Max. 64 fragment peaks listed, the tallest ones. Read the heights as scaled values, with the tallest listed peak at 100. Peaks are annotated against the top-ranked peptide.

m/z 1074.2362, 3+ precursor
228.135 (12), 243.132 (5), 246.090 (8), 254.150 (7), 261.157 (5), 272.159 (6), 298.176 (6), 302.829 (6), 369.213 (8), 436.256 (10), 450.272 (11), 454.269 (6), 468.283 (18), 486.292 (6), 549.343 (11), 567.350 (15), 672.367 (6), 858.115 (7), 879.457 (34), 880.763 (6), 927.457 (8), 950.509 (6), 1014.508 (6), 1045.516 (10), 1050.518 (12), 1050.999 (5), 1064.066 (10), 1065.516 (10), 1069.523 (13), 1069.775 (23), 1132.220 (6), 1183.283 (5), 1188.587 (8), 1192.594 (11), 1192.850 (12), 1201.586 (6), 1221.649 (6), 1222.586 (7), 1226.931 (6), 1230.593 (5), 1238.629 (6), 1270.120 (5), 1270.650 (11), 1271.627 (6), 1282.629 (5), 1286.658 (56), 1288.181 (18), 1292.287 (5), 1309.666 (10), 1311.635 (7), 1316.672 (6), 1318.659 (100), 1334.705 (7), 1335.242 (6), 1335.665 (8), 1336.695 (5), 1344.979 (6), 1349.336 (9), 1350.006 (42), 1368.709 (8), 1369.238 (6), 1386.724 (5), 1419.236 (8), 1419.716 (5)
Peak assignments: 950.509 [y16^2], 1064.066 [y18^2 +VQ], 1270.120 [y22^2], 1318.659 [y23^2 +P], 272.159 [b3 +VAT], 486.292 [b5 +LT], 1309.666 [y23-18^2], 254.150 [b3-18], 468.283 [b5-18], 567.350 [b6-18], 298.176 [int(TVP)]
Sequence: VATLTVPPAEDVQPSAQQLELLELEM(+15.99)RAR [60%]
Measured neutral mass: 3219.687 Da

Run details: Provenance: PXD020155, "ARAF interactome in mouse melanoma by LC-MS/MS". Sample from Mus musculus. Conditions of this sample: strain: NRAS-mutated mouse melanoma cells; material: cultured melanoma cells; medium: HAM F-12 with 10% fetal bovine serum; extract: anti-ARAF immunoprecipitation, on-bead tryptic digest. enzyme=trypsin. The fragmentation method was HCD, and the measurements were made on Q Exactive HF-X.